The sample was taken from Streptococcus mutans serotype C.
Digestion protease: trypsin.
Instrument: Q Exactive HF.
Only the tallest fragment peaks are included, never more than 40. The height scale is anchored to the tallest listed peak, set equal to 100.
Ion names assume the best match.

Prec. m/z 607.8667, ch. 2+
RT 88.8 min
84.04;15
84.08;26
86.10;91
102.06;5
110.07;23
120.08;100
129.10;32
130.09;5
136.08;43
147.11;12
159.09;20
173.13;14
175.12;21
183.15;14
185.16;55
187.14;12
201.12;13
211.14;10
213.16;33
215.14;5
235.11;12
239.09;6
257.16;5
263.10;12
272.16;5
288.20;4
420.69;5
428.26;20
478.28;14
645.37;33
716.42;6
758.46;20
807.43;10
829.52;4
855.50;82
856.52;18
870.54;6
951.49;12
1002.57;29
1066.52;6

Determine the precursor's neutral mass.
It comes to 1213.719 Da, via (m/z − 1.00728) × 2.

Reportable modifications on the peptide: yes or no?
Nope.

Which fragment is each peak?
175.12 y1 +R | 645.37 y6 | 758.46 y7 +L | 855.50 y8 +P | 428.26 y8^2+ | 1002.57 y9 +F | 213.16 b2 +VI | 257.16 y2-NH3 | 185.16 a2 | 173.13 int(LS-CO) | 183.15 int(PL-CO) | 201.12 int(LS) | 211.14 int(PL) | 86.10 immonium L/I | 120.08 immonium F

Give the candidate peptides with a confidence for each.
VIFPLSLNGVR - 99%